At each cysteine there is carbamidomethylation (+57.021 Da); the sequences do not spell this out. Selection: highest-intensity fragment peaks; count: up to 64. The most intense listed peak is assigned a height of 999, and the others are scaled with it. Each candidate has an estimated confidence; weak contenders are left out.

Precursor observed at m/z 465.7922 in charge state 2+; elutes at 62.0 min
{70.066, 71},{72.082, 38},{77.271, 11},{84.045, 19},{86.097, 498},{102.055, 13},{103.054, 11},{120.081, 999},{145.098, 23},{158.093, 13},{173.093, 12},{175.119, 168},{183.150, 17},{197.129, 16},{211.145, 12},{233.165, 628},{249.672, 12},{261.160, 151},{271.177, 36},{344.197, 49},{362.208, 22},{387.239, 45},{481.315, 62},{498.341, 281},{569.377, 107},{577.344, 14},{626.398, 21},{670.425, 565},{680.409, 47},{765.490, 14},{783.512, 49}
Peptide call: FLTAPILR
Estimated confidence: 0.99
Chemical formula: C45H75N11O10
Calculated monoisotopic mass: 929.5698 Da
Explained intensity: 94%
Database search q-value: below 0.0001
Order not fixed by the main ion series: P5-L7
Peaks accounted for: imm(F) (120.081), a2 (233.165), y6 (670.425), imm(L/I) (86.097), y4 (498.341), y1 (175.119), b2 (261.160), y5 (569.377), imm(P) (70.066), y4-NH3 (481.315), y7 (783.512), b3-H2O (344.197), y2-NH3 (271.177), TA-CO internal (145.098), b3 (362.208), PI-CO internal (183.150), y1-NH3 (158.093), PI internal (211.145), y4 2+ (249.672), TA internal (173.093)

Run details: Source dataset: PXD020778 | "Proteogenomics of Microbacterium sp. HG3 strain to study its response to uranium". The biological source of the sample is Microbacterium sp. Experimental condition: strain: HG3. The peptides come from proteins digested with trypsin. Instrument: Q Exactive HF.